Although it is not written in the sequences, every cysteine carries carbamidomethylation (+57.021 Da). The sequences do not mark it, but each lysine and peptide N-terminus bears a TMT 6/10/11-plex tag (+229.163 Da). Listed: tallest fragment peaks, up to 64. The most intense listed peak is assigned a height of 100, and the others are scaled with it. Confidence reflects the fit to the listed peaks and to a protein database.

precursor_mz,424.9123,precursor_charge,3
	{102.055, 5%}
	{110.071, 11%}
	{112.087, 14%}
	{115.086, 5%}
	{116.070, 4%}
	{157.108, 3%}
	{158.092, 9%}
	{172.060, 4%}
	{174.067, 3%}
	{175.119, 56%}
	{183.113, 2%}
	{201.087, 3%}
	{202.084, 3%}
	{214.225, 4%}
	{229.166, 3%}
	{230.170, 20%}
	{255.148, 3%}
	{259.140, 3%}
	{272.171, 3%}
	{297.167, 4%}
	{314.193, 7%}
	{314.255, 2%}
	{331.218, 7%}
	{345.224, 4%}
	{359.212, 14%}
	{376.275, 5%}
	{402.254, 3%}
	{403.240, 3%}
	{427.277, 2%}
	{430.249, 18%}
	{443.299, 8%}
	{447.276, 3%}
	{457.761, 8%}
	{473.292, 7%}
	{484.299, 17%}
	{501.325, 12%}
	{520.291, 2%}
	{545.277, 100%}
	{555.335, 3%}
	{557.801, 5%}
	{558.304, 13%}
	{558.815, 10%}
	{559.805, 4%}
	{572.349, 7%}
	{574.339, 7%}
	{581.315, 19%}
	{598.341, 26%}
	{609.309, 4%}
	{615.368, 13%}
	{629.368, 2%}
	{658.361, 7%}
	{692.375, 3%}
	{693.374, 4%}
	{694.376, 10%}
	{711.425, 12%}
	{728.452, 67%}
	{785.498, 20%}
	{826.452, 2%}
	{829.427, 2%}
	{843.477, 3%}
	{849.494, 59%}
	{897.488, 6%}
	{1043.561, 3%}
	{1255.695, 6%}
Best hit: EADINGLRR
Confidence in the match: good, 90%
Also possible: EADLNGLRR (speculative, 5%)
Modified residues: only the fixed ones
Elemental formula: C50[13C]4H94N17[15N]O17
Precursor error: +0.1 ppm
Explained intensity: 62%
Bond coverage: 8 of 8
Cleavage: one end was not made by the enzyme
Fragment annotation (first sequence): 102.055 [Imm-E], 112.087 [Imm-R-NH3], 157.108 [y1-H2O], 158.092 [y1-NH3], 175.119 [y1], 230.170 [cleaved tag], 314.193 [y2-NH3], 331.218 [y2], 359.212 [b1], 402.254 [a2], 427.277 [y3-NH3], 430.249 [b2], 457.761 [y8 2+], 484.299 [y4-NH3], 501.325 [y4], 545.277 [b3], 598.341 [y5-NH3], 615.368 [y5], 658.361 [b4], 711.425 [y6-NH3], 728.452 [y6], 826.452 [y7-NH3], 829.427 [b6], 843.477 [y7], 897.488 [y8-NH3]

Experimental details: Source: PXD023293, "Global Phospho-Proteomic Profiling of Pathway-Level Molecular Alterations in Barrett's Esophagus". Source species: Homo sapiens. Recorded for this sample: material: esophageal biopsy; multiplexed: Barrett's esophagus, paired adjacent normal and non-Barrett's control biopsies. Proteins were digested with trypsin. Which instrument? Q Exactive HF-X. Note that fragments of known charge are reported as if singly charged.